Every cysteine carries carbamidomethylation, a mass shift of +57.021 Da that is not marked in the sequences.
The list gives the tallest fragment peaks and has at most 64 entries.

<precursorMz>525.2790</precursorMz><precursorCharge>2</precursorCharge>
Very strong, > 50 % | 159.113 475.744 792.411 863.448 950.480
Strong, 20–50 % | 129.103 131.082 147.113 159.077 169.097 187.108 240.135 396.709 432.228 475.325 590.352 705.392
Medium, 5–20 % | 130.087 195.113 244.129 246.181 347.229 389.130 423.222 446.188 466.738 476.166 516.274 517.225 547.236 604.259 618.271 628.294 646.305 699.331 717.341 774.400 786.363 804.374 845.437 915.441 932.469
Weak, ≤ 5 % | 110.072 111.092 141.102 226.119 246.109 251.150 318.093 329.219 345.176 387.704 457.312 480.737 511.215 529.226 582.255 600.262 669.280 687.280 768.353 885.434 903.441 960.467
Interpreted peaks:
  147.113 y1+
  246.181 y2+
  347.229 y3+
  475.325 y4+
  590.352 y5+
  792.411 y7+
  396.709 y7++
  863.448 y8+
  432.228 y8++
  950.480 y9+
  475.744 y9++
  187.108 b2+
  345.176 b4+
  804.374 b8+
  903.441 b9+
  129.103 y1-H2O+
  130.087 y1-NH3+
  329.219 y3-H2O+
  457.312 y4-H2O+
  774.400 y7-H2O+
  387.704 y7-H2O++
  845.437 y8-H2O+
  423.222 y8-H2O++
  932.469 y9-H2O+
  466.738 y9-H2O++
  169.097 b2-H2O+
  240.135 b3-H2O+
  786.363 b8-H2O+
  885.434 b9-H2O+
  159.113 a2+
  516.274 prec-H2O++
  131.082 internal SA-CO
  159.077 internal SA
  244.129 internal DK
  246.109 internal SAS
  318.093 internal SDD
  389.130 internal ASDD
  446.188 internal SDDK
Matches:
  VSASDDKTVK	99%
Mods: none
Molecular formula: C43H76N12O18
Error: +3.2 ppm
Explained intensity: 85%
Bond coverage: 9 of 9
Protein match: POC1 centriolar protein homolog A (POC1A, Q8NBT0)
Position in protein: 161-170
Species: Homo sapiens
Precursor neutral mass: 1048.543 Da
Stretches of unproven order: none

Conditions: The sample was obtained from Homo sapiens. Fragmentation technique: HCD.